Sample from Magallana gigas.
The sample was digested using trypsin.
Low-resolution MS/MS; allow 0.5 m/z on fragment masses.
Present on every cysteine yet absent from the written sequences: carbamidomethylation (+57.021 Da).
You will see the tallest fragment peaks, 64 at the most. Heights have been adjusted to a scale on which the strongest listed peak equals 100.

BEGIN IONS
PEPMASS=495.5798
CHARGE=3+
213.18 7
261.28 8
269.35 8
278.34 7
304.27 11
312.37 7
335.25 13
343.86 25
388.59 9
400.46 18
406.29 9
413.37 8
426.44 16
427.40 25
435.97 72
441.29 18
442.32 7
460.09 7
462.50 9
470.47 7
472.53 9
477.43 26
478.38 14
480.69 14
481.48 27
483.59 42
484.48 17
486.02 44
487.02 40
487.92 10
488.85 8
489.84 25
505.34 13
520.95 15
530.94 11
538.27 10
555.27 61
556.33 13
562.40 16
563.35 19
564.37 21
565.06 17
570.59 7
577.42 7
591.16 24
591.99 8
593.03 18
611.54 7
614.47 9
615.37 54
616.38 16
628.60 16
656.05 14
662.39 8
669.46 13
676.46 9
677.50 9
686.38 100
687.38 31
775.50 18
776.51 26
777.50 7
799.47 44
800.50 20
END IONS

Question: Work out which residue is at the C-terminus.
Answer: R, that is, arginine.

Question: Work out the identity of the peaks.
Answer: 304.27 is y2, 441.29 is y3, 555.27 is y4, 278.34 is y4(2+), 686.38 is y5, 435.97 is y7(2+), 614.47 is y10(2+), 615.37 is b5, 656.05 is b11(2+), 538.27 is y4-NH3, 343.86 is b6(2+) or y5(2+), 400.46 is b7(2+) or y6(2+), 799.47 is y6 or b7, 489.84 is p-H2O(3+), 442.32 is y3 M+1, 556.33 is y4 M+1, 616.38 is b5 M+1, 687.38 is y5 M+1

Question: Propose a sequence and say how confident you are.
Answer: TRIEDALMNHER [99%]

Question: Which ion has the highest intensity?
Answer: m/z 686.38 = y5; the last 5 residues (MNHER), charge 1+.